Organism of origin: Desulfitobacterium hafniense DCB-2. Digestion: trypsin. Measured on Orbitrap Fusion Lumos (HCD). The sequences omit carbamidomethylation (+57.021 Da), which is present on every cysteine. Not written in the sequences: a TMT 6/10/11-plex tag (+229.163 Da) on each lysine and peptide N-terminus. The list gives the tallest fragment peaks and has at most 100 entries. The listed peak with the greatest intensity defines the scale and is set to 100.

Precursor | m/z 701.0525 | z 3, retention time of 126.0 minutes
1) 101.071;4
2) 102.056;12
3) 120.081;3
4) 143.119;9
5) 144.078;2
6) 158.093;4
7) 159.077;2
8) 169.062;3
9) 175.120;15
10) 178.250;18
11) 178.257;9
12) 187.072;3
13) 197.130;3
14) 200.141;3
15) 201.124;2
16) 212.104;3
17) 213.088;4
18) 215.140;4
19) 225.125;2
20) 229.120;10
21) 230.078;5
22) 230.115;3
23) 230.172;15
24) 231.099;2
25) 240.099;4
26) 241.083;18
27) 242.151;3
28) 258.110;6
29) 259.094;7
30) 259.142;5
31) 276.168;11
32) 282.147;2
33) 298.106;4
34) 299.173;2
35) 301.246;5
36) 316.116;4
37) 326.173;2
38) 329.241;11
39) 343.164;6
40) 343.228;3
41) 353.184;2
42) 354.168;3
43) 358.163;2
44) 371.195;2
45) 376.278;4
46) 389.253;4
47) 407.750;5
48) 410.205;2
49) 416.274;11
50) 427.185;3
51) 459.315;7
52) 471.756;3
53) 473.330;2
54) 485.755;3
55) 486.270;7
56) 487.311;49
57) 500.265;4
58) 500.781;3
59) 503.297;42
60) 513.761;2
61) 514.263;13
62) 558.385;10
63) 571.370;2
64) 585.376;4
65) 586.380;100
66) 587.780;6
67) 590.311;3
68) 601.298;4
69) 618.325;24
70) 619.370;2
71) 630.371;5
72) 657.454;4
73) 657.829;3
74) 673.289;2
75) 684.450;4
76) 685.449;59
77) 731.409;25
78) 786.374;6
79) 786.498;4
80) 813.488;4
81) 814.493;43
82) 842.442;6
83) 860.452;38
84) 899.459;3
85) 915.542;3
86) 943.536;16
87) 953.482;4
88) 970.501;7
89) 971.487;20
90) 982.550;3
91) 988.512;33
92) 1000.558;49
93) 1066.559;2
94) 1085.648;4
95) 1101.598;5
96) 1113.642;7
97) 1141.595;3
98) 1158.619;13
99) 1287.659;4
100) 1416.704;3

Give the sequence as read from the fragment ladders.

Precursor (3+) at m/z 701.0525: neutral mass 2100.136 Da.

Take water plus a proton (19.018) as the start and read the y series from the C-terminus:
y1 175.120: +156.102 = R
y2 276.168: +101.048 = T
y3 389.253: +113.085 = L/I
y4 503.297: +114.044 = N
y5 618.325: +115.028 = D
y6 731.409: +113.084 = L/I
y7 860.452: +129.043 = E
y8 988.512: +128.060 = Q
y9 1101.598: +113.086 = L/I
y10 1158.619: +57.021 = G
y11 1287.659: +129.040 = E
y12 1416.704: +129.045 = E
Spacing between the final y ion and MH+: 684.44 = an unresolved gap

b series, N-terminal end first, starting from the mass of a proton (1.007):
b1 329.241: +328.234 = V with the terminal +229.16
b2 416.274: +87.033 = S
b3 487.311: +71.037 = A
b4 586.380: +99.069 = V
b5 685.449: +99.069 = V
b6 814.493: +129.044 = E
b7 943.536: +129.043 = E
b8 1000.558: +57.022 = G
b9 1113.642: +113.084 = L/I

So the match is VSAVVEEGLQEIDNLTR, and its mass works out to 2100.127 Da. The ladders do not distinguish L from I.

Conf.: 99%
Fragment matches: 101.071 (imm Q), 102.056 (imm E), 158.093 (y1-NH3), 159.077 (internal SA), 169.062 (internal EG-H2O), 175.120 (y1), 187.072 (internal EG), 197.130 (internal LT-H2O), 201.124 (internal VE-CO), 215.140 (internal LT), 229.120 (internal VE), 230.078 (internal DN), 230.115 (internal QE-CO), 230.172 (intact tag), 231.099 (internal EE-CO), 240.099 (internal QE-H2O), 241.083 (internal EE-H2O), 242.151 (internal LQ), 258.110 (internal QE), 259.094 (internal EE), 259.142 (y2-NH3), 276.168 (y2), 298.106 (internal EEG-H2O), 299.173 (internal GLQ), 301.246 (a1), 316.116 (internal EEG), 329.241 (b1), 343.164 (internal IDN), 353.184 (internal LQE-H2O), 358.163 (internal VEE), 371.195 (internal LQE), 389.253 (y3), 416.274 (b2), 459.315 (a3), 485.755 (y8-H2O(2+)), 486.270 (y4-NH3), 487.311 (b3), 503.297 (y4), 558.385 (a4), 586.380 (b4), 601.298 (y5-NH3), 618.325 (y5), 657.454 (a5), 685.449 (b5), 731.409 (y6), 786.498 (a6), 814.493 (b6), 842.442 (y7-H2O), 860.452 (y7), 915.542 (a7), 943.536 (b7), 970.501 (y8-H2O), 971.487 (y8-NH3), 982.550 (b8-H2O), 988.512 (y8), 1000.558 (b8), 1085.648 (a9), 1101.598 (y9), 1113.642 (b9), 1141.595 (y10-NH3), 1158.619 (y10), 1287.659 (y11), 1416.704 (y12)